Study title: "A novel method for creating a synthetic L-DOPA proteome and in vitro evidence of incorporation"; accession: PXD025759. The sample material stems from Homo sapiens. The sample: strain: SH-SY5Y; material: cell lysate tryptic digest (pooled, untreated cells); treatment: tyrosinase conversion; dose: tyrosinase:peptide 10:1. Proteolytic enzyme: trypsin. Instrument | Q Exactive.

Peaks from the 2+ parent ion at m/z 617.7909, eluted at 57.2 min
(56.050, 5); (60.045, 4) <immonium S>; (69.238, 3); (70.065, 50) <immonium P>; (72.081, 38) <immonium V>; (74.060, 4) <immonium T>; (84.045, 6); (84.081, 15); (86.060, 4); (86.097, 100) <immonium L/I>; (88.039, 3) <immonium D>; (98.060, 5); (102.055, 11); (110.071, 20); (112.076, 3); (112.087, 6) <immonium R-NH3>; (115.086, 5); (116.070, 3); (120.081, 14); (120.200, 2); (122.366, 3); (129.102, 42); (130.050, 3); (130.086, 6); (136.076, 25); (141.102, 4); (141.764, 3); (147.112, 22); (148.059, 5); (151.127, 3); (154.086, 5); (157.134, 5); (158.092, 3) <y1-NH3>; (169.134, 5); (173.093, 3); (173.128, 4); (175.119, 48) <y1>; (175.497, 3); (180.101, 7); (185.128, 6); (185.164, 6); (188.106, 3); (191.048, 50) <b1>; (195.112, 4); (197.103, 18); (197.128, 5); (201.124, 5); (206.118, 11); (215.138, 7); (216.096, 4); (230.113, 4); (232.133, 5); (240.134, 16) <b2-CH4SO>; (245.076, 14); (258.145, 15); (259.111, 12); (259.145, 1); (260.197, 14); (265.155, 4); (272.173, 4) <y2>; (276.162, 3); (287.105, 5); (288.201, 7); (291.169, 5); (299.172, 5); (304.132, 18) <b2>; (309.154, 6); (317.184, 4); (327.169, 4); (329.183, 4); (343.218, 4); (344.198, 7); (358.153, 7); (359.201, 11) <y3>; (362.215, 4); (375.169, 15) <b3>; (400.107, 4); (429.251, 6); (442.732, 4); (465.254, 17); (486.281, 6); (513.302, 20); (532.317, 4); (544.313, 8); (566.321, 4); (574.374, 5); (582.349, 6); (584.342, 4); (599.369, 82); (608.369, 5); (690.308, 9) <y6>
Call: [+43.0058]-M[+15.9949]IAAVDTDSPR (probable, 90%)
PTMs: carbamylation on the N-terminus and oxidation on M1; Calculated mass: 1233.5660 Da; Precursor error: +1.0 ppm; Matched intensity: 38%; Bond coverage: 7 of 10; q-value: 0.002; Organism: Homo sapiens; Precursor neutral mass: 1233.567 Da; Residues whose order the peaks leave open: A4-V5, D6-D8